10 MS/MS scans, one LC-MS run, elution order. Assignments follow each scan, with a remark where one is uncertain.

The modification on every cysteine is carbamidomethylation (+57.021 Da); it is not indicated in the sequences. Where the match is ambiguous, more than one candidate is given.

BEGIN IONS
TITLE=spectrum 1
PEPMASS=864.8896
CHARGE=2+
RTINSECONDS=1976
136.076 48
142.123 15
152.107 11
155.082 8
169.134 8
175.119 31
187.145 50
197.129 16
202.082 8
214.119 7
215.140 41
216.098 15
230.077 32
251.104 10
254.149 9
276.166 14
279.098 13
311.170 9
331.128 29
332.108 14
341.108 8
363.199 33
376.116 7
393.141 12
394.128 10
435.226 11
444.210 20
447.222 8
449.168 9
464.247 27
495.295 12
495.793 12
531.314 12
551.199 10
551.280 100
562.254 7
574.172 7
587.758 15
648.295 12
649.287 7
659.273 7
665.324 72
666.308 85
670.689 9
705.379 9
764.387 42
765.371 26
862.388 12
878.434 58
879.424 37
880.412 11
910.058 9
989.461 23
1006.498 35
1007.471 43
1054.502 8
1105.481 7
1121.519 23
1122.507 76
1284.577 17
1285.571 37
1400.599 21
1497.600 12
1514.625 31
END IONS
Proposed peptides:
* LTNDYDQNVN[Deamidated]STSTR	0.60
* LTNDYDQN[Deamidated]VNSTSTR	0.30
* LTNDYDQ[Deamidated]NVNSTSTR	0.05
The doubt is over which residue is modified.
Measured neutral mass: 1727.765 Da
Identified fragments for the leading candidate:
imm Y 136.076
y1 175.119
a2 187.145
b2-H2O 197.129
internal ND-CO 202.082
internal NV 214.119
b2 215.140
internal TN 216.098
internal ND 230.077
internal DY-CO 251.104
y2 276.166
internal DY 279.098
b3-H2O 311.170
internal TND 331.128
y3 363.199
internal NDY 393.141
internal DYD 394.128
b4 444.210
y4-NH3 447.222
y4 464.247
y5 551.280
y6-H2O 648.295
y6-NH3 649.287
y6 666.308
y7 765.371
y8-NH3 862.388
y8 879.424
y9-H2O 989.461
y9 1007.471
y10-NH3 1105.481
y10 1122.507
y11 1285.571
y12 1400.599
y13-NH3 1497.600
y13 1514.625

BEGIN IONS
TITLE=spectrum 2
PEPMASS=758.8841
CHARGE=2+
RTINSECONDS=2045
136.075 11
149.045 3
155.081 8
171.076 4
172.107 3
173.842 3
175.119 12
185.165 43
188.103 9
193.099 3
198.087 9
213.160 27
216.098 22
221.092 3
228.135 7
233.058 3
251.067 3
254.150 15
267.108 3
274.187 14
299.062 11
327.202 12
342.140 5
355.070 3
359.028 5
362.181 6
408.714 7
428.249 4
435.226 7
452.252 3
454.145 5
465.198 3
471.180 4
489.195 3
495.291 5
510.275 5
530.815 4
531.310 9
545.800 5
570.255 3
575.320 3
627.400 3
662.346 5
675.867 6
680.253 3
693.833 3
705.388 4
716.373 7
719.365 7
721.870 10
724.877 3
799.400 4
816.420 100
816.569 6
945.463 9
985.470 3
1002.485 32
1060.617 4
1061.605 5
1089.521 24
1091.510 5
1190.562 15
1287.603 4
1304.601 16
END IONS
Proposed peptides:
* VINTSGQ[Deamidated]PGSTAEVR	0.99
Monoisotopic mass: 1515.7529 Da
Measured neutral mass: 1515.754 Da
Identified fragments:
internal PG 155.081
y1 175.119
a2 185.165
internal NT-CO 188.103
internal NT-H2O 198.087
b2 213.160
internal NT 216.098
internal IN 228.135
y2 274.187
b3 327.202
y8++ 408.714
b4 428.249
y5 575.320
y6 662.346
y7 719.365
y8-NH3 799.400
y8 816.420
y9 945.463
y10 1002.485
y11 1089.521
y12 1190.562
y13 1304.601

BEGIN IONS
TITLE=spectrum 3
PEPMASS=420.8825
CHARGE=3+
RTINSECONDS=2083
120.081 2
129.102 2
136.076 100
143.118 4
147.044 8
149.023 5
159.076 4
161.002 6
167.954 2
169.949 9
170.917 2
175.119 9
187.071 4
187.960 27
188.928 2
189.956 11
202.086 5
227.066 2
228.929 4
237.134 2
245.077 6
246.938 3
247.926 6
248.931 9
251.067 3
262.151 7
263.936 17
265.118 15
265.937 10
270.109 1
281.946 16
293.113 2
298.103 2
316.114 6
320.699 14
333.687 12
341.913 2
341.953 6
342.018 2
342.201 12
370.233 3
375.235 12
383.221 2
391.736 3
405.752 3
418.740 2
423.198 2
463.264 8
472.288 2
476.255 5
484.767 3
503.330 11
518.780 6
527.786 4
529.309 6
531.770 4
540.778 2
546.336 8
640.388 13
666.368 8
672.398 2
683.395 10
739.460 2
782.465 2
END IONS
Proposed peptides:
* YEDAVHK[Carbamyl]LSR	0.70
* [Carbamyl]-YEDAVHKLSR	0.15
The doubt is over which residue is modified.
Measured neutral mass: 1259.626 Da
Identified fragments for the leading candidate:
imm Y 136.076
internal DA-CO 159.076
y1 175.119
internal DA 187.071
internal ED-H2O 227.066
internal VH 237.134
internal ED 245.077
y2 262.151
a2 265.118
b2 293.113
internal EDA-H2O 298.103
internal EDA 316.114
y5-NH3++ 333.687
y5++ 342.201
y3 375.235
y6-NH3++ 383.221
y6++ 391.736
y7-NH3++ 418.740
internal DAVH 423.198
y8-NH3++ 476.255
y8++ 484.767
y4-NH3 529.309
y9-NH3++ 540.778
y4 546.336
y5-NH3 666.368
y5 683.395
y6 782.465

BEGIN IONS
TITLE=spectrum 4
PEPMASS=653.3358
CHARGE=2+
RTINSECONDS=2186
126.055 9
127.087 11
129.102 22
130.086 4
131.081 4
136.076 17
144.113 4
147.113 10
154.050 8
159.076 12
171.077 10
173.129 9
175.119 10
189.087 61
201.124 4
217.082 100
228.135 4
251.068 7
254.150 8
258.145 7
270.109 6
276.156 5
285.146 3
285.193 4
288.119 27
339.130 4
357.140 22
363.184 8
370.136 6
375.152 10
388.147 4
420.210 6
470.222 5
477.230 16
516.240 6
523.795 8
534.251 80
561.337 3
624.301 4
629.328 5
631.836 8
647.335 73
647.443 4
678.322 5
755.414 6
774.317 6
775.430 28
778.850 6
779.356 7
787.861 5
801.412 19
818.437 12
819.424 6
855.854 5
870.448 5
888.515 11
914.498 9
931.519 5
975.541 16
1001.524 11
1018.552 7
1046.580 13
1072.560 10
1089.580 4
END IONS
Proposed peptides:
* SEASLK[Carbamyl]IGGGSEK	0.90
Monoisotopic mass: 1304.6572 Da
Measured neutral mass: 1304.657 Da
Identified fragments:
y1-H2O 129.102
y1-NH3 130.086
internal AS-CO 131.081
y1 147.113
internal AS 159.076
internal SL-CO 173.129
a2 189.087
internal SL 201.124
b2 217.082
internal IGG 228.135
y2-H2O 258.145
b3-H2O 270.109
y2 276.156
internal LK[Carbamyl] 285.193
b3 288.119
b4-H2O 357.140
y3 363.184
b4 375.152
y4 420.210
b5-H2O 470.222
y5 477.230
y6-H2O 516.240
y6 534.251
y7-H2O 629.328
y7 647.335
y8-NH3 801.412
y8 818.437
y9-NH3 914.498
y9 931.519
y10-NH3 1001.524
y10 1018.552
y11-NH3 1072.560
y11 1089.580

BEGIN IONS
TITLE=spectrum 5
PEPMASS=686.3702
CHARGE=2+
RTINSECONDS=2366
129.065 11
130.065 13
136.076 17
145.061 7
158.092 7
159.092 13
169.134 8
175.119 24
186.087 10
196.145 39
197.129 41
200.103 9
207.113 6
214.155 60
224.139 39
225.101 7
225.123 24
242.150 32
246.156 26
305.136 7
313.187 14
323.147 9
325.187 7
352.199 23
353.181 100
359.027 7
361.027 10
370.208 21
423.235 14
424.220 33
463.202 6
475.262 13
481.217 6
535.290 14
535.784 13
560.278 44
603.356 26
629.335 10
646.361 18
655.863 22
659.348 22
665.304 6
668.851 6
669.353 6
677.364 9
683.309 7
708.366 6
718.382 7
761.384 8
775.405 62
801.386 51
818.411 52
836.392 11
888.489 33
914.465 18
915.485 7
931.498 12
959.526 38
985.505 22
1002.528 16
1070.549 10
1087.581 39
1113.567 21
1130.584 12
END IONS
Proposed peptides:
* QLQALGDK[Carbamyl]TQAR	0.90
Monoisotopic mass: 1370.7266 Da
Measured neutral mass: 1370.726 Da
Identified fragments:
y1-NH3 158.092
y1 175.119
internal QA 200.103
a2 214.155
b2-H2O 224.139
b2-NH3 225.123
b2 242.150
y2 246.156
internal LQA 313.187
b3-H2O 352.199
b3-NH3 353.181
b3 370.208
b4-H2O 423.235
b4-NH3 424.220
y4 475.262
y5-NH3 629.335
y5 646.361
prec-H2O++ 677.364
b7-H2O 708.366
y6 761.384
y7-NH3 801.386
y7 818.411
y8-NH3 914.465
y8 931.498
y9-NH3 985.505
y9 1002.528
y10-NH3 1113.567
y10 1130.584

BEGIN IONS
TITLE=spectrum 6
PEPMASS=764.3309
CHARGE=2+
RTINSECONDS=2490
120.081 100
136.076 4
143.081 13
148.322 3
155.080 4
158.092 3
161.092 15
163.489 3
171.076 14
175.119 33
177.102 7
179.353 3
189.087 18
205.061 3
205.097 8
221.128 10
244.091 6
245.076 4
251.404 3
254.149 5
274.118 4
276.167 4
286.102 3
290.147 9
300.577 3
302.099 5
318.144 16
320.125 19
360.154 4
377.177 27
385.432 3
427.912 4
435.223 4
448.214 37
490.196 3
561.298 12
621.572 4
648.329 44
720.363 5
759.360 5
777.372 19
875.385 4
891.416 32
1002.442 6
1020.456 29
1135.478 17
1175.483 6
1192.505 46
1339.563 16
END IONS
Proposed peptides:
* STFGDENESIASDR	0.99
Monoisotopic mass: 1526.6485 Da
Measured neutral mass: 1526.647 Da
Identified fragments:
imm F 120.081
y1-NH3 158.092
a2 161.092
b2-H2O 171.076
y1 175.119
internal FG-CO 177.102
b2 189.087
internal FG 205.097
internal EN 244.091
internal DE 245.076
y2 290.147
internal GDE 302.099
b3-H2O 318.144
internal FGD 320.125
y3-NH3 360.154
y3 377.177
y4 448.214
b5-H2O 490.196
y5 561.298
y6 648.329
y7-H2O 759.360
y7 777.372
y8 891.416
y9-H2O 1002.442
y9 1020.456
y10 1135.478
y11-NH3 1175.483
y11 1192.505
y12 1339.563

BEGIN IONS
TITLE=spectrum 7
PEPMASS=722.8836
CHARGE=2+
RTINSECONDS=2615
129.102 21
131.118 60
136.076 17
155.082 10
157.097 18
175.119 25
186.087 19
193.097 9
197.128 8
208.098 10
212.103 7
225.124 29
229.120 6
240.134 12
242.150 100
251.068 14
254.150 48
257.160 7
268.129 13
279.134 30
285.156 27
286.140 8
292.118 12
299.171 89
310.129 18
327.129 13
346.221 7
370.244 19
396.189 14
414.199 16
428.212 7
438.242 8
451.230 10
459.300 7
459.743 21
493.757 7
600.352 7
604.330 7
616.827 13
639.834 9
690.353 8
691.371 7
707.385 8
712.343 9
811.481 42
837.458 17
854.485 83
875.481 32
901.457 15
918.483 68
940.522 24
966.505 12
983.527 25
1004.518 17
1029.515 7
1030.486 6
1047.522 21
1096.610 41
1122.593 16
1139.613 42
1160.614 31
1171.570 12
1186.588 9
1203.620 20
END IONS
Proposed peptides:
* IQGVEPNTM[Oxidation]LK[Carbamyl]R	0.90
Monoisotopic mass: 1443.7504 Da
Measured neutral mass: 1443.753 Da
Identified fragments:
y1 175.119
b2-NH3 225.124
b2 242.150
internal GVE-H2O 268.129
internal QGV 285.156
internal GVE 286.140
b3 299.171
y2 346.221
internal QGVE 414.199
y7-NH3++ 451.230
y3 459.300
y7++ 459.743
y5-NH3 690.353
y5 707.385
y7-CH4SO 854.485
y7-NH3 901.457
y7 918.483
y8-CH4SO 983.527
y8-H2O 1029.515
y8-NH3 1030.486
y8 1047.522
y10-CH4SO 1139.613
y10-NH3 1186.588
y10 1203.620

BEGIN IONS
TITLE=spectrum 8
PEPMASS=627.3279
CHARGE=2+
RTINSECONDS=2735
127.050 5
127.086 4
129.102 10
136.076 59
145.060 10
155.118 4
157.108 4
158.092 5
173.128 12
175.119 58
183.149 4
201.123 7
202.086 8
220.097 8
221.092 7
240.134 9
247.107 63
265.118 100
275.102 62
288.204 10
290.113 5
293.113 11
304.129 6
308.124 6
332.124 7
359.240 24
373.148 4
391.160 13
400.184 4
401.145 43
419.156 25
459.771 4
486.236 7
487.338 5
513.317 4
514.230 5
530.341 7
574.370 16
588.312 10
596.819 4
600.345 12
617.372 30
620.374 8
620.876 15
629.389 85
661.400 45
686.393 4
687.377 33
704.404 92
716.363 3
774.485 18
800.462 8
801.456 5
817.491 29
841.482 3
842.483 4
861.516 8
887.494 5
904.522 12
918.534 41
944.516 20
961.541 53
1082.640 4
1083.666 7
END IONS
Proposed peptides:
* EYGSLSSK[Carbamyl]AIR	0.90
Monoisotopic mass: 1252.6412 Da
Measured neutral mass: 1252.641 Da
Identified fragments:
internal GS-H2O 127.050
imm Y 136.076
internal GS 145.060
y1-H2O 157.108
y1-NH3 158.092
internal SL-CO 173.128
y1 175.119
internal SL 201.123
internal YG 221.092
a2 265.118
b2-H2O 275.102
y2 288.204
internal YGS-H2O 290.113
b2 293.113
internal YGS 308.124
b3-H2O 332.124
y3 359.240
b4-H2O 419.156
y4-NH3 513.317
y4 530.341
y5-NH3 600.345
y5 617.372
y6-H2O 686.393
y6-NH3 687.377
y6 704.404
y7-NH3 800.462
y7 817.491
y8-NH3 887.494
y8 904.522
y9-NH3 944.516
y9 961.541

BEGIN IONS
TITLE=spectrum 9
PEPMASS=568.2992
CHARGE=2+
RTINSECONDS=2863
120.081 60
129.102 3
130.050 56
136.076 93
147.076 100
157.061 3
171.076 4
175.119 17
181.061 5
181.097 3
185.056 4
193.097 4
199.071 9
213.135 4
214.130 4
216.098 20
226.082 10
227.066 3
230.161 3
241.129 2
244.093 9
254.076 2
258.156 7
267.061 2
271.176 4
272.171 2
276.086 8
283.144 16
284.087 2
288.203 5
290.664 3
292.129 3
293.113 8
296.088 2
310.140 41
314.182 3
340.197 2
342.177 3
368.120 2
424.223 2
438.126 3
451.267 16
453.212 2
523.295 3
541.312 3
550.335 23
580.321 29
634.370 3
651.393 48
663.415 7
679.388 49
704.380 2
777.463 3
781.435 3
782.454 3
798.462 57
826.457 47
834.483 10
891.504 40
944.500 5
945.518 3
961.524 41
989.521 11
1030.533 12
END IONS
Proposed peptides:
* NEGGNIVYLR isolated at M+1	0.99
Monoisotopic mass: 1133.5829 Da
Measured neutral mass: 1134.584 Da (M+1 peak)
Identified fragments:
imm Y 136.076
y1 175.119
a2 216.098
b2-H2O 226.082
b2-NH3 227.066
b2 244.093
y2-NH3 271.176
b3-NH3 284.087
y2 288.203
internal GGNI 342.177
y3 451.267
y4 550.335
y5 663.415
y6 777.463
y7 834.483
y8 891.504

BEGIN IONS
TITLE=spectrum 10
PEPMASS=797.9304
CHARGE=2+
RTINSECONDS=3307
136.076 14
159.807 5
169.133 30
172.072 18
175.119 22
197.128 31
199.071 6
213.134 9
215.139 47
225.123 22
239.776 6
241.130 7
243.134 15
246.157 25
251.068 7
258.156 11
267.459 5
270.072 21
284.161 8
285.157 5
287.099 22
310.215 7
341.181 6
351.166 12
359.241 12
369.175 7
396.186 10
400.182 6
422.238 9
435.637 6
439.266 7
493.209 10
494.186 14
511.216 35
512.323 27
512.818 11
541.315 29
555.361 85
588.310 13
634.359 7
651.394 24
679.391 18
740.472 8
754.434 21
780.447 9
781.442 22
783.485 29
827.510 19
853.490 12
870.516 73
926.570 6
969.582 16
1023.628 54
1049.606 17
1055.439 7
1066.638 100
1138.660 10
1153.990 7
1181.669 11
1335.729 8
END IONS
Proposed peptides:
* ELGNDPVSGK[Carbamyl]PVIAR	0.90
Monoisotopic mass: 1593.8475 Da
Measured neutral mass: 1593.846 Da
Identified fragments:
internal PV-CO 169.133
internal GN 172.072
y1 175.119
internal PV 197.128
a2 215.139
b2-H2O 225.123
b2 243.134
y2 246.157
internal PVS 284.161
internal LGN 285.157
internal GND 287.099
internal PVI 310.215
internal PVSG 341.181
y3 359.241
b4-H2O 396.186
internal LGND 400.182
b5-H2O 511.216
y5 555.361
y7 783.485
y8-NH3 853.490
y8 870.516
y9 969.582
y10-NH3 1049.606
y10 1066.638
y11 1181.669

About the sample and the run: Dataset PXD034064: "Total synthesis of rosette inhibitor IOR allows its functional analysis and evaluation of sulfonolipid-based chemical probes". The study examines the function and protein binding partners of the bacterial sulfonolipid IOR-1A, an inhibitor of rosette formation in the choanoflagellate Salpingoeca rosetta. Synthetic photoaffinity IOR probes were applied to live cells or lysates of S. rosetta and of the bacteria Algoriphagus machipongonensis and Echinicola pacifica. After UV crosslinking, probe-bound proteins were enriched and identified by chemical proteomics. Photoaffinity probe (7.5 µM) labelling with UV crosslinking, then click chemistry to biotin-TAMRA. Streptavidin enrichment with on-bead trypsin/Lys-C digestion, or in-gel digestion. Nano-LC on a 50 cm C18 column, DDA on Q Exactive Plus/HF. Proteins were proteolysed with trypsin.